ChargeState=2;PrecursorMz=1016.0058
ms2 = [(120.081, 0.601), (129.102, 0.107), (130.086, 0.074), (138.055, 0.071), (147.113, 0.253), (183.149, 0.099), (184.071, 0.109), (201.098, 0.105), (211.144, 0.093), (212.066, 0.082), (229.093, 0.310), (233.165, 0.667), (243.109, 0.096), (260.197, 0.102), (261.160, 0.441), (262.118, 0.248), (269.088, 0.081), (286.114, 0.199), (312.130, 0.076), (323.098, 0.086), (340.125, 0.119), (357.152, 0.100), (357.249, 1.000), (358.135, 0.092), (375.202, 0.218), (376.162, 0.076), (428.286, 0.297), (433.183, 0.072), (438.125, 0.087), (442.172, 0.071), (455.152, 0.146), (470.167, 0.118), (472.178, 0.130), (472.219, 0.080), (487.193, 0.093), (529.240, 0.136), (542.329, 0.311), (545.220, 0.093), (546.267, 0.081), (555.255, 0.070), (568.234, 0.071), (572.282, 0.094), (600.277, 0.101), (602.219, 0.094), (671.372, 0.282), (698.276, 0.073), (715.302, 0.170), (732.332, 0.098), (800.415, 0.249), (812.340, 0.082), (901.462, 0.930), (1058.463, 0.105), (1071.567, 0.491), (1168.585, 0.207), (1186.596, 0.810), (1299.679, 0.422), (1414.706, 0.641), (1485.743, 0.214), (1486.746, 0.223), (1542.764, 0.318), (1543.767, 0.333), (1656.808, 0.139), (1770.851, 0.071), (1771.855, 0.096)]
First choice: IFNNGADLS[+27.9949]GITEENAPLK
Est. probability: 0.90
Formula: C88H139N23O32
Monoisotopic mass: 2029.9956 Da
Precursor mass error: +0.7 ppm
Backbone bonds with an ion: 16 of 18
Order not shown by the fragments: I1-F2, G10-I11
What each peak is:
| m/z | ion |
|---|---|
| 147.113 | y1 |
| 260.197 | y2 |
| 357.249 | y3 |
| 428.286 | y4 |
| 542.329 | y5 |
| 671.372 | y6 |
| 800.415 | y7 |
| 901.462 | y8 |
| 1071.567 | y10 |
| 1186.596 | y11 |
| 1299.679 | y12 |
| 1414.706 | y13 |
| 1485.743 | y14 |
| 1542.764 | y15 |
| 1656.808 | y16 |
| 1770.851 | y17 |
| 261.160 | b2 |
| 375.202 | b3 |
| 546.267 | b5 |
| 732.332 | b7 |
| 129.102 | y1-H2O |
| 130.086 | y1-NH3 |
| 1168.585 | y11-H2O |
| 472.219 | b4-NH3 |
| 529.240 | b5-NH3 |
| 600.277 | b6-NH3 |
| 715.302 | b7-NH3 |
| 233.165 | a2 |
| 183.149 | internal PL-CO |
| 201.098 | internal NN-CO |
| 211.144 | internal PL |
| 229.093 | internal NN |
| 243.109 | internal NGA |
| 262.118 | internal FN |
| 286.114 | internal NNG |
| 357.152 | internal NNGA |
| 358.135 | internal NGAD |
| 376.162 | internal FNN |
| 433.183 | internal FNNG |
| 120.081 | Imm-F |
| 1486.746 | y14 13C |
| 1543.767 | y15 13C |
| 1771.855 | y17 13C |

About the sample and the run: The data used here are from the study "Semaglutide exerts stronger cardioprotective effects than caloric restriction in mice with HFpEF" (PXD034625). Source species: Mus musculus. Recorded for this sample: material: blood plasma. Digestion: trypsin. These are HCD spectra.